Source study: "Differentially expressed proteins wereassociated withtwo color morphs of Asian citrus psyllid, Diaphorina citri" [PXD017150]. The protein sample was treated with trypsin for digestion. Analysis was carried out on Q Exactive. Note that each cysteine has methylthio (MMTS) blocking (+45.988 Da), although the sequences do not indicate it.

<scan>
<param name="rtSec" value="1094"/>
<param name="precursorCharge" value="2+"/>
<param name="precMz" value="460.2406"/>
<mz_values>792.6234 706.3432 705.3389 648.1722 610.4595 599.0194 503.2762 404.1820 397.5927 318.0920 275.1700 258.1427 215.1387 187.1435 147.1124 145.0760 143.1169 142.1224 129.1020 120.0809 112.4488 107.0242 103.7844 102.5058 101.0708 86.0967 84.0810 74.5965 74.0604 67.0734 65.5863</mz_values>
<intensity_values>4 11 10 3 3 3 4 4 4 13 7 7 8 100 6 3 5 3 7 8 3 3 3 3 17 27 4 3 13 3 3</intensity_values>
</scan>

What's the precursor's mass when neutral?
Evaluating 2 × (m/z − 1.00728) gives 918.467 Da.

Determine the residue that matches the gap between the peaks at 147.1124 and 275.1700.
The difference is 128.0576, which corresponds to glutamine (Q), residue mass 128.0586.

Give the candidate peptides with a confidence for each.
TLSDDLQK
Certainty: almost certain

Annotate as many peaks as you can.
147.1124 (y1+); 275.1700 (y2+); 503.2762 (y4+); 705.3389 (y6+); 215.1387 (b2+); 129.1020 (y1-H2O+); 258.1427 (y2-NH3+); 74.0604 (a1+); 187.1435 (a2+); 318.0920 (internal-SDD); 84.0810 (Imm-K-NH3); 86.0967 (Imm-L/I); 101.0708 (Imm-Q)

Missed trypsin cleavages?
None present.

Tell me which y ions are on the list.
y1, y2, y4 and y6.